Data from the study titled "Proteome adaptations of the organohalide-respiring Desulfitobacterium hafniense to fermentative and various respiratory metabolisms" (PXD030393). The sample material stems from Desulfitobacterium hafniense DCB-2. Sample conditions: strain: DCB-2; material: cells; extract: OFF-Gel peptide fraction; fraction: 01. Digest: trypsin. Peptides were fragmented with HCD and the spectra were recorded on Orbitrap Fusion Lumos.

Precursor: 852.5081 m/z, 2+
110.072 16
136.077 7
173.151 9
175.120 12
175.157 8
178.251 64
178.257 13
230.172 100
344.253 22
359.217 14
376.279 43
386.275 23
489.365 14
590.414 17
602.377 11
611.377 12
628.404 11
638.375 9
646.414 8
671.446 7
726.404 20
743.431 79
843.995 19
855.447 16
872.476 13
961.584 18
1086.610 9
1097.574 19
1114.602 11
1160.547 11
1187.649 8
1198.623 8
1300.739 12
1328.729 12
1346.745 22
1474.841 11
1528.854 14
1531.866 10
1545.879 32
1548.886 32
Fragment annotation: y1 +K[+229.1629] (376.28), y2 +L (489.37), y3 +T (590.41), y6 +ELE (961.58), b1 +[+229.1629]-R (386.28), b3 +LE (628.40), b4 +D (743.43), b5 +E (872.48), b7 +LE (1114.60), b9 +TL (1328.73), y8-H2O (1187.65), y9-H2O (1300.74), b3-NH3 (611.38), b4-NH3 (726.40), b5-NH3 (855.45), b7-NH3 (1097.57), b8-NH3 (1198.62), a7 (1086.61), p-NH3 2+ (844.00), tag ion (230.17)
Call: [+229.1629]-RLEDELETLK[+229.1629]
Certainty: secure, 99%
Modified residues: a TMT 6/10/11-plex tag on the N-terminus and a TMT 6/10/11-plex tag on K10
Chemical formula: C69[13C]8H132N16[15N]2O24
Monoisotopic mass: 1702.9871 Da
Precursor mass error: +8.5 ppm
Share of listed intensity explained: 58%
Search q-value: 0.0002
Source protein: Transcription elongation factor GreA (greA, B8FZE7)
Residues: 15-24
Taxon: Desulfitobacterium hafniense